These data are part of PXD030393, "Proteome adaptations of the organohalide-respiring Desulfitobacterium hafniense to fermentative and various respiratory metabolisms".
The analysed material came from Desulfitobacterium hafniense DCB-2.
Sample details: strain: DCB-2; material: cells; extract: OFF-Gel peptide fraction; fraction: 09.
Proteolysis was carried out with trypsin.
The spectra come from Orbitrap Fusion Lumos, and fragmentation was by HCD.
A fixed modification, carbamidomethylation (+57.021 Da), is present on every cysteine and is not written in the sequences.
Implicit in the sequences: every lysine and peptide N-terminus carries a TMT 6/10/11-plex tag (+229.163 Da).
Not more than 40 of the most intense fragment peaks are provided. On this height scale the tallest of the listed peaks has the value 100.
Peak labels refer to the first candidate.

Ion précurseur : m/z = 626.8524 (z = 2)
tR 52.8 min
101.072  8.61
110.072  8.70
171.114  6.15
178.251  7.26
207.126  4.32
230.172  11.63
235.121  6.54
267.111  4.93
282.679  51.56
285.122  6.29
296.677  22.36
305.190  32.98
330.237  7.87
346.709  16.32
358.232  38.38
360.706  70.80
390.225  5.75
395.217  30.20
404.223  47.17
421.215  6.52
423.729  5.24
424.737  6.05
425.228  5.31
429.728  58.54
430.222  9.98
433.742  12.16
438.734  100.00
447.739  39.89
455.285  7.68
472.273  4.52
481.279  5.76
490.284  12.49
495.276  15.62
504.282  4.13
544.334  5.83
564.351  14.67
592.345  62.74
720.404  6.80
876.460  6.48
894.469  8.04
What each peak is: 438.73 = b6-H2O^2+; 592.35 = b3; 404.22 = b5^2+; 447.74 = b6^2+; 358.23 = b1; 395.22 = b5-H2O^2+; 495.28 = b7-H2O^2+; 564.35 = a3; 230.17 = cleaved tag; 110.07 = immonium H; 101.07 = immonium Q; 894.47 = b6; 330.24 = a1; 455.29 = b2; 720.40 = b4; 235.12 = int(PH); 876.46 = b6-H2O; 171.11 = int(VA); 207.13 = int(PH-CO); 504.28 = b7^2+
Plausible peptides:
* QPHQSSIVAG (99%)
PTMs: only the fixed ones | Chemical formula: C51[13C]4H90N15[15N]O17 | Intensity explained: 55% | Bonds covered: 7 of 9 | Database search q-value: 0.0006 | Source protein: Hydrogen:quinone oxidoreductase (Dhaf_2742, B8FWF6) | Observed mass: 1251.690 Da | Termini: one end was not made by the enzyme